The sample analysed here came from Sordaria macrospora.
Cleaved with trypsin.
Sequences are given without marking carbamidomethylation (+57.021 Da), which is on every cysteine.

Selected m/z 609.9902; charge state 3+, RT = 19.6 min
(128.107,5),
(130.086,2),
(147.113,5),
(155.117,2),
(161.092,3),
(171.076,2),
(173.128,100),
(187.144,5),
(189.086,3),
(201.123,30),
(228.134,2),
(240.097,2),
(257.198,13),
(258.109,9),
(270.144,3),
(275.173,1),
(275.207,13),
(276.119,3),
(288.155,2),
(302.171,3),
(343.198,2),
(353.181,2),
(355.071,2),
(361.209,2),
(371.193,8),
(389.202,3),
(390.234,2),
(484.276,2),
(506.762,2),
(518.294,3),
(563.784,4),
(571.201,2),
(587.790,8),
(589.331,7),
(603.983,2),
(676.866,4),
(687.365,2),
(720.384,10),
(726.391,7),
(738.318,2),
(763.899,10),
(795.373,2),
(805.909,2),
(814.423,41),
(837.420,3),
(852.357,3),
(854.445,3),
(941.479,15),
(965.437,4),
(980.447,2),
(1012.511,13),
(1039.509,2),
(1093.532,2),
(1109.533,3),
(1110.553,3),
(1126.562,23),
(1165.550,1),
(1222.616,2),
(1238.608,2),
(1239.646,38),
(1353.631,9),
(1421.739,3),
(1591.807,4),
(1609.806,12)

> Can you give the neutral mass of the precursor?
It is 1826.949 Da, since (m/z − 1.00728) × 3 gives that value.

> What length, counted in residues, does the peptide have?
The peptide has 17 residues.

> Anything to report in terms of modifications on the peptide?
No.

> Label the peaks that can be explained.
147.113: y1+ +K, 275.207: y2+ +K, 390.234: y3+ +D, 518.294: y4+ +Q, 726.391: y6+ +HA, 854.445: y7+ +Q, 941.479: y8+ +S, 1012.511: y9+ +A, 506.762: y9++, 1126.562: y10+ +N, 563.784: y10++, 676.866: y12++ +IL, 720.384: y13++ +S, 763.899: y14++ +S, 814.423: y15++ +T, 201.123: b2+ +TV, 302.171: b3+ +T, 389.202: b4+ +S, 130.086: y1-NH3+, 257.198: y2-H2O+, 837.420: y7-NH3+, 1109.533: y10-NH3+, 1421.739: y13-H2O+, 805.909: y15-NH3++, 371.193: b4-H2O+, 1222.616: b12-NH3+, 173.128: a2+, 361.209: a4+, 603.983: precursor-H2O+++, 161.092: int TS-CO, 171.076: int TS-H2O, 189.086: int TS, 228.134: int LN, 258.109: int TSS-H2O, 270.144: int VTS-H2O, 276.119: int TSS, 288.155: int VTS

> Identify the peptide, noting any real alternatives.
TVTSSILNASQHAQDKK (prob. 0.99)

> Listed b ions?
b2, b3 and b4.

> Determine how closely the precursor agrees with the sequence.
That is an error of +0.1 ppm, since the calculated m/z is 609.9902.